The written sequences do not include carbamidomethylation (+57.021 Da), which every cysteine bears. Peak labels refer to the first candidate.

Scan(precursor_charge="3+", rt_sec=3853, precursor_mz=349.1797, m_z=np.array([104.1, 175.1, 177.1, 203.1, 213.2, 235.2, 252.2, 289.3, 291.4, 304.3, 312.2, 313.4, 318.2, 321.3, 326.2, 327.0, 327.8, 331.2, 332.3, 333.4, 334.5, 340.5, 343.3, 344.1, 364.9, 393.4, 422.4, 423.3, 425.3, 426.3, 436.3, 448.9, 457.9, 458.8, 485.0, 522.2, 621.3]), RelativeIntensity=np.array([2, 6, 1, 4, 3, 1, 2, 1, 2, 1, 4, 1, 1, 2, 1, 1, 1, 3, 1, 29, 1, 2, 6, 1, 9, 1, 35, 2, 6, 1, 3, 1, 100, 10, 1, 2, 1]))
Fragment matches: [(312.2, "y2 +HR"), (425.3, "y3 +L"), (213.2, "y3^2"), (364.9, "y6^2 +FGV"), (422.4, "y7^2 +D"), (457.9, "y8^2 +A"), (203.1, "b2 +MA"), (522.2, "b5 +DFG"), (436.3, "b8^2 +VLH"), (343.3, "parent-H2O^3"), (426.3, "y3 iso1")]
First choice: MADFGVLHR, 99%
Theoretical neutral mass: 1044.5175 Da
Mass error: -0.2 ppm
Matched intensity: 68%
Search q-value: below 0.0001
Precursor neutral mass: 1044.517 Da

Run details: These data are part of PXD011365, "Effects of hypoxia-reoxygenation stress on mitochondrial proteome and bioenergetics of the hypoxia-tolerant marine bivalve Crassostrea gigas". Sample origin: Magallana gigas. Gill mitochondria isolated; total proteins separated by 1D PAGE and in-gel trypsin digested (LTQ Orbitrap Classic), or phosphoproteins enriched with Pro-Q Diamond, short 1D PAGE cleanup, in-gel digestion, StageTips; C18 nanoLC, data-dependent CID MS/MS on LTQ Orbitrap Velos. Sample details: material: gill mitochondria; extract: phosphoprotein-enriched mitochondrial proteins. The digestion used trypsin. Fragmentation used: CID. Low-resolution MS/MS; allow 0.5 m/z on fragment masses.